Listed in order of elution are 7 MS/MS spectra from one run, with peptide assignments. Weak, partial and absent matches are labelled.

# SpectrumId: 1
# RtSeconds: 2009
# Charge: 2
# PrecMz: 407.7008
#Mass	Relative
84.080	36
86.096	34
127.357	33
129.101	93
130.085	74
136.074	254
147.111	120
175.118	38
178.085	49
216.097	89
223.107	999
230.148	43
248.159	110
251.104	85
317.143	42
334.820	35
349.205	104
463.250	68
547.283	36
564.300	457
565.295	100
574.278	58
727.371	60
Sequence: SYTNTTK - secure, 99%
Precursor error: +0.2 ppm | Measured neutral mass: 813.387 Da | Order not shown by the fragments: none
Fragment assignments:
mz,ion
84.080,imm(K-NH3)
129.101,y1-H2O
130.085,y1-NH3
136.074,imm(Y)
147.111,y1
216.097,int TN
223.107,a2
230.148,y2-H2O
248.159,y2
251.104,b2
317.143,int TNT
349.205,y3
463.250,y4
547.283,y5-NH3
564.300,y5
727.371,y6

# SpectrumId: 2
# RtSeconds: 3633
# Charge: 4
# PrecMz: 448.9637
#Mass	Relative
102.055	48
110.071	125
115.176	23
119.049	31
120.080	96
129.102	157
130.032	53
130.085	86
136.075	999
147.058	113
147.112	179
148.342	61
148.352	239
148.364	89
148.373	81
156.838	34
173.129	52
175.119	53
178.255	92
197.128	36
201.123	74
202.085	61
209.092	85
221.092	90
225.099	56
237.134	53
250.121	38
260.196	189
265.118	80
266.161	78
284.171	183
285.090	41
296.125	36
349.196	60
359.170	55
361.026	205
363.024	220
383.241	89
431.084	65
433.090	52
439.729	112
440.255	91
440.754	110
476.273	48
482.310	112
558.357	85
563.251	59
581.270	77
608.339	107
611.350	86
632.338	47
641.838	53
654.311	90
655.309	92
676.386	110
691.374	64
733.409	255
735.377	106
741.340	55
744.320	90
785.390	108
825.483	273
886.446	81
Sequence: YESHNLYTC[+71.0371]EVVHK - probable, 90%
Measured neutral mass: 1791.826 Da
Fragment assignments:
mz,ion
102.055,imm(E)
110.071,imm(H)
129.102,y1-H2O
130.085,y1-NH3
136.075,imm(Y)
147.112,y1
265.118,a2
266.161,y2-H2O
284.171,y2
383.241,y3
482.310,y4
611.350,y5
744.320,b6
785.390,y6
886.446,y7

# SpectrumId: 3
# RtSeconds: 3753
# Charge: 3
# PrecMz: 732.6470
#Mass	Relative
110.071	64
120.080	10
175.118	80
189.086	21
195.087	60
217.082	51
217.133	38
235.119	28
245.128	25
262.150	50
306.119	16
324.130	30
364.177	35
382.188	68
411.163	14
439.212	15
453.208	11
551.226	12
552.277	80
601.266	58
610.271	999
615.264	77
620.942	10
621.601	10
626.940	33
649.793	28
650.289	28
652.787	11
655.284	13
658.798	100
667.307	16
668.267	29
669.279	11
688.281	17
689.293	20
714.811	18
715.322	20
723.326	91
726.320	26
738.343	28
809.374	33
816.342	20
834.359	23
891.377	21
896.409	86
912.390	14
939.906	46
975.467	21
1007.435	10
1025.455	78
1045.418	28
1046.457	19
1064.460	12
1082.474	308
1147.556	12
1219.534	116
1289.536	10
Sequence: SETPNSEFSSNSLQHC[+71.0371]N[+0.9840]SR - probable, 90%
Measured neutral mass: 2194.919 Da
Fragment assignments:
mz,ion
110.071,imm(H)
120.080,imm(F)
175.118,y1
189.086,a2
217.082,b2
262.150,y2
551.226,y4
626.940,y16+++
652.787,y11++
688.281,y5
726.320,y12++
816.342,y6
834.359,y14++
891.377,y15++
912.390,y7-NH3
939.906,y16++

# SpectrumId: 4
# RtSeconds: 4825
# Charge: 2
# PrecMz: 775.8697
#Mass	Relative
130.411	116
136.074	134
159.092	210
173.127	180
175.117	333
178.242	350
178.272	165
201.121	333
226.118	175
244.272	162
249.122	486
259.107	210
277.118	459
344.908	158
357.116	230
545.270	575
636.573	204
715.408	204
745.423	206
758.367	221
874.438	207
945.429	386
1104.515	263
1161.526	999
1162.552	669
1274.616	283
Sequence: EFIGN(deam)DEGEVTAIR - probable, 85%
Precursor error: -0.8 ppm | Measured neutral mass: 1549.725 Da | Order not shown by the fragments: E1-F2, N5-E7, G8-I13
Fragment assignments:
mz,ion
173.127,int VT-CO
175.117,y1
201.121,int VT
249.122,a2
259.107,b2-H2O
277.118,b2
745.423,y7
1104.515,y10
1161.526,y11
1274.616,y12

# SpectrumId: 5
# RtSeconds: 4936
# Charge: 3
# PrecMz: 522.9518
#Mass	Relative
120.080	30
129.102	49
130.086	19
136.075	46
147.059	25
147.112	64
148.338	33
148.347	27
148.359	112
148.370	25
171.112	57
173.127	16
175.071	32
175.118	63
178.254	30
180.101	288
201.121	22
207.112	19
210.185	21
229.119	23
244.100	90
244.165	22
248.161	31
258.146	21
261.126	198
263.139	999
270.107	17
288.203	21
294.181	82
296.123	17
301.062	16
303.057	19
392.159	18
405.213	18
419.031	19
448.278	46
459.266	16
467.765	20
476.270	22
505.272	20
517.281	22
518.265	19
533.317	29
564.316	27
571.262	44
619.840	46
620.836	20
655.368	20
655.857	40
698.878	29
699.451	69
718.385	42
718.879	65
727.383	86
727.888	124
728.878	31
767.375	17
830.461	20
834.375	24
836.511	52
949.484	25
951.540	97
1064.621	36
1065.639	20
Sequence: IGSAC[+71.0371]LN[+0.9840]HGLQILR - probable, 90%
Measured neutral mass: 1565.834 Da
Fragment assignments:
mz,ion
171.112,b2
175.118,y1
258.146,b3
288.203,y2
467.765,y8-NH3++
476.270,y8++
517.281,prec-NH3+++
619.840,y10++
655.368,y11++
698.878,y12++
699.451,y6
718.385,y13-H2O++
718.879,y13-NH3++
727.383,y13++
727.888,y13++ iso1
836.511,y7
951.540,y8
1064.621,y9

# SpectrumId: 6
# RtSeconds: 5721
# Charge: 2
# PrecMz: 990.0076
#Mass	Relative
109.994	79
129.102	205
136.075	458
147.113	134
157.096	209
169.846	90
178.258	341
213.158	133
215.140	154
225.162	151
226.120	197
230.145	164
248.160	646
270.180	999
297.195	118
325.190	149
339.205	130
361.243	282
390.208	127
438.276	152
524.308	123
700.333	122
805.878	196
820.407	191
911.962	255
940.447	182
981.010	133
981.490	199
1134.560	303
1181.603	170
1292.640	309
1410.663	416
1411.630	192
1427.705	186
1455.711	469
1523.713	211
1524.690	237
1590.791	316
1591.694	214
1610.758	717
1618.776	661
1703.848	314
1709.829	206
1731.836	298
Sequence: GVLVSLNDQISSGYYITK and a sodium ion in place of a proton (+21.982 Da), position not fixed by the fragments - probable, 90%
Measured neutral mass: 1978.001 Da
Fragment assignments:
mz,ion
129.102,a2
136.075,imm(Y)
147.113,y1
157.096,b2
213.158,int VL
215.140,int IT
248.160,y2
270.180,b3
361.243,y3
438.276,b5-H2O
524.308,y4
805.878,y14++
820.407,b8
911.962,y16++
981.010,prec-H2O++
981.490,prec-NH3++
1292.640,b13
1410.663,y12
1427.705,a14
1455.711,b14
1523.713,y13
1610.758,y14
1618.776,b15
1703.848,a16
1709.829,y15
1731.836,b16

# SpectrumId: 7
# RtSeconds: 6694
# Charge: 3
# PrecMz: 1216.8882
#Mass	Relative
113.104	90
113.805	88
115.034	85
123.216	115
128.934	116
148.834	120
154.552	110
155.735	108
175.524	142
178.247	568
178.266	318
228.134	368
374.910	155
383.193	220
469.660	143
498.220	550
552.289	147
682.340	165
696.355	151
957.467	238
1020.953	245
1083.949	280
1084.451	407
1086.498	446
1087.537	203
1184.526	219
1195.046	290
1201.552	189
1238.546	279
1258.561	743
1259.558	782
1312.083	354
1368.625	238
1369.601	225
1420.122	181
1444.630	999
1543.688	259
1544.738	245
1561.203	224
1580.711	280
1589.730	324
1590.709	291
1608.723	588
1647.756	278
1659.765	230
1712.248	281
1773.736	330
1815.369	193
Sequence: unidentified
Measured neutral mass: 3647.643 Da

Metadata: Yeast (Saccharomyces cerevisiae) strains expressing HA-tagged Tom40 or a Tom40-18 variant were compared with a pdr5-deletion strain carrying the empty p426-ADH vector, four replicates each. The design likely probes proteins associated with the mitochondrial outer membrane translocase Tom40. Experimental condition: organism: Saccharomyces cerevisiae. Proteins were cut into peptides with trypsin. Fragmentation type: HCD.